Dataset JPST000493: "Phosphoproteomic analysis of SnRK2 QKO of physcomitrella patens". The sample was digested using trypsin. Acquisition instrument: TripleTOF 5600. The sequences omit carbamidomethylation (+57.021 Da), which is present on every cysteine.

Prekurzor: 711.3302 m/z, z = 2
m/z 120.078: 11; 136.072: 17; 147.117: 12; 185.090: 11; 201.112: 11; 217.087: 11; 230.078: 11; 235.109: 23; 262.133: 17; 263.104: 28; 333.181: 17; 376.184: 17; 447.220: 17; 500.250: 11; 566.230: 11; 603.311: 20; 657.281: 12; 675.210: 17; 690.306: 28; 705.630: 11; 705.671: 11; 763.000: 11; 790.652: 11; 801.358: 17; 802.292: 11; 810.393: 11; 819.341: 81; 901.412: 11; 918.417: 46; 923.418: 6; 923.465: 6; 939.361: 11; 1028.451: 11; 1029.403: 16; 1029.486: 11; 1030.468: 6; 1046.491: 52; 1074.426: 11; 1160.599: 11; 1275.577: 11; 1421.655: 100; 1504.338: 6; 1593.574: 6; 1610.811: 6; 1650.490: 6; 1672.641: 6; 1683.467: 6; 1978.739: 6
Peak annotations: 333.18 (y3 +ADK); 447.22 (y4 +N); 690.31 (y6 +QD); 819.34 (y7 +E); 918.42 (y8 +V); 1046.49 (y9 +Q); 263.10 (b2 +FD); 376.18 (b3 +I); 603.31 (b5 +QV); 1028.45 (y9-H2O); 235.11 (a2); 1421.66 (parent); 230.08 (int DN); 120.08 (Imm-F)
Peptide call: FDIQVEQDNADK, secure
Formula: C60H92N16O24 | Mass error: -0.8 ppm | Explained intensity: 56% | Bond coverage: 7 of 11 | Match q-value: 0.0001 | Precursor neutral mass: 1420.646 Da